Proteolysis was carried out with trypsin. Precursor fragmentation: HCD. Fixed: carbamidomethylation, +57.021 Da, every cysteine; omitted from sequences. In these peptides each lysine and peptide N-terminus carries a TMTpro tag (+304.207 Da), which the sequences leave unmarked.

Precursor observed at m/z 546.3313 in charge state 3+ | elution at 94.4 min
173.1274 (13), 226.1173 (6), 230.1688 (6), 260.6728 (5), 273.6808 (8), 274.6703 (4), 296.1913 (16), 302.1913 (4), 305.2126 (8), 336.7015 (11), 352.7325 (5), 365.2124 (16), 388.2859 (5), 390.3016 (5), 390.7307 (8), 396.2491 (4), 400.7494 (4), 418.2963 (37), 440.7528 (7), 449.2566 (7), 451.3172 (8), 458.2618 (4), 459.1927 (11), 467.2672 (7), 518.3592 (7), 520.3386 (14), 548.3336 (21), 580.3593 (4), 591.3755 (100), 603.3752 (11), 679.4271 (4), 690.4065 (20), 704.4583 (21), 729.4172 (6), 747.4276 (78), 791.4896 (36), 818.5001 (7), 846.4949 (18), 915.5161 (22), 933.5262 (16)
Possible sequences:
- LQGSGVSLAS[Dehydrated]K - 90%
Share of listed intensity explained: 75%
Bonds covered: 9 of 10
Fragment annotation: y2++ at 260.6728 | y3++ at 296.1913 | intact tag at 305.2126 | y4++ at 352.7325 | a1 at 390.3016 | y5++ at 396.2491 | b1 at 418.2963 | y1 at 451.3172 | a2 at 518.3592 | y2 at 520.3386 | y3 at 591.3755 | b3 at 603.3752 | b4 at 690.4065 | y4 at 704.4583 | b5-H2O at 729.4172 | b5 at 747.4276 | y5 at 791.4896 | a6 at 818.5001 | b6 at 846.4949 | b7-H2O at 915.5161 | b7 at 933.5262